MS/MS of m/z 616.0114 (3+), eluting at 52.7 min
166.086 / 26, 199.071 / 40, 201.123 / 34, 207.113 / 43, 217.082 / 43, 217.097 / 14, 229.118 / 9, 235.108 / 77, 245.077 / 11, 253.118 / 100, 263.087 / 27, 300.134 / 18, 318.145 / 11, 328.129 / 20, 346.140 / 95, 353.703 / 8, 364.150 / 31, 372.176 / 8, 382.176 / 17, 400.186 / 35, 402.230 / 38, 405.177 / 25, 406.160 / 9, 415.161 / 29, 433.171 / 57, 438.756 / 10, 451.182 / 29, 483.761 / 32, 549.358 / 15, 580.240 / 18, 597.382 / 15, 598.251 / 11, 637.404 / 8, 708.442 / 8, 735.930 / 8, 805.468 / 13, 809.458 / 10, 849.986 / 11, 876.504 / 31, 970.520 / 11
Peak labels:
m/z 263.087: y2
m/z 970.520: y10
m/z 809.458: y16^2
m/z 229.118: b2
m/z 353.703: b6^2
m/z 805.468: b7
m/z 876.504: b8
m/z 438.756: b8^2
m/z 849.986: b17^2
m/z 245.077: y2-H2O
m/z 201.123: a2
Putative peptide: DIAHRIVAPGKGILAADE, 90%
Mods: none; Theoretical neutral mass: 1845.0108 Da; Precursor error: +0.8 ppm; Matched intensity: 17%; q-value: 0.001; From protein: Fructose-bisphosphate aldolase A (ALDOA, P04075); Location: 18-35; Order not fixed by the main ion series: D1-I2, A3-I6, P9-A16

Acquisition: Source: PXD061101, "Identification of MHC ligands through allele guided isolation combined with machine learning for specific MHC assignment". Organism of origin: Homo sapiens. Sample details: strain: LP-1; material: cell line MHC class I immunopeptides; extract: 35% acetonitrile C18 elution. These peptides were analyzed without prior protease digestion. Fragmentation: HCD; instrument: Q Exactive.